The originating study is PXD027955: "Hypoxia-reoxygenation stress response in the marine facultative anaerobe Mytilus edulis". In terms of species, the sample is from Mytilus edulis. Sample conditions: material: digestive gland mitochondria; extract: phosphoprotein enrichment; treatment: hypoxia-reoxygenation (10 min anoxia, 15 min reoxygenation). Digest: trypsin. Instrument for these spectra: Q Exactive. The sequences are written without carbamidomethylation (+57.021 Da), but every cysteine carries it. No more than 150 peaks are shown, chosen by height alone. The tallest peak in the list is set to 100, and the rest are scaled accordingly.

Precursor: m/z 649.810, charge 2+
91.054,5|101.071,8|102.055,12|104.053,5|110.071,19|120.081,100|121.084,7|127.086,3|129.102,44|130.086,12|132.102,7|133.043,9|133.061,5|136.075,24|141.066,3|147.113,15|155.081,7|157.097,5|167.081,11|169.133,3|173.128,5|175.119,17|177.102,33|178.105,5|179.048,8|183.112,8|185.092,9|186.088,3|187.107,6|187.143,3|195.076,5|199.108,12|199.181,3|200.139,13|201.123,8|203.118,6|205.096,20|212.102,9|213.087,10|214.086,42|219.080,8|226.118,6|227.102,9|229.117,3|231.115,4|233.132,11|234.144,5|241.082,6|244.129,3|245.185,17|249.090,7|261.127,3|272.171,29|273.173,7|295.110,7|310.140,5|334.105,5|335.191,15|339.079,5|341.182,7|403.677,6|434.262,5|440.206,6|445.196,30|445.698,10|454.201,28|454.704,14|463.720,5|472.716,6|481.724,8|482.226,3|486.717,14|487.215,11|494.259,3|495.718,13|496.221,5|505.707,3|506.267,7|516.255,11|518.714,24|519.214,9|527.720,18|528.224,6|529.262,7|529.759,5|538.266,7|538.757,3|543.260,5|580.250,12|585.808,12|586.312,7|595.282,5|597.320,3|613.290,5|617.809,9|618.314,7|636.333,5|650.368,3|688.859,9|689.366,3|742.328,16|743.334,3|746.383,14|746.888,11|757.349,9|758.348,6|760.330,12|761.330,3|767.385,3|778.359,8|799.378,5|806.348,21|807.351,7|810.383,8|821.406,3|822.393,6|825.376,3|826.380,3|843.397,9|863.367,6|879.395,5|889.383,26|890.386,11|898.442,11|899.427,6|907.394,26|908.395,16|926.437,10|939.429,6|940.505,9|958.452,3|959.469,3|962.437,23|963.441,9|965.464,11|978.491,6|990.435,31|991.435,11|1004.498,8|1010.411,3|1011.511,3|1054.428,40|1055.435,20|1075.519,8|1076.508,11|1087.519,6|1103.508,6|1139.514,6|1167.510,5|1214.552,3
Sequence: FM(ox)ERPETM(ox)LL 0.99
Calculated mass: 1297.6046 Da; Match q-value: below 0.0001; Observed mass: 1297.605 Da; Order taken from the database: F1-M2, E3-R4, P5-E6
Identified fragments:
132.102,y1
245.185,y2
1004.498,y8
295.110,b2
580.250,b4
806.348,b6
403.677,b6++
907.394,b7
454.201,b7++
1054.428,b8
527.720,b8++
1167.510,b9
940.505,y8-CH4SO
516.255,b4-CH4SO
843.397,b7-CH4SO
889.383,b7-H2O
445.196,b7-H2O++
990.435,b8-CH4SO
518.714,b8-H2O++
1103.508,b9-CH4SO
879.395,a7
1139.514,a9
617.809,precursor-CH4SO++
102.055,immonium E
104.053,immonium M
120.081,immonium F
121.084,immonium F iso1
445.698,b7-H2O++ iso1
454.704,b7++ iso1
519.214,b8-H2O++ iso1
528.224,b8++ iso1
618.314,precursor-CH4SO++ iso1
807.351,b6 iso1
890.386,b7-H2O iso1
908.395,b7 iso1
991.435,b8-CH4SO iso1
1055.435,b8 iso1
Probable co-eluting peptide: GFVSPDKQESLCYVTSK (3+, m/z 648.99): y1 147.113, b2 205.096, y2 234.144, y3 335.191, y4 434.262, y5 597.320, y6 757.349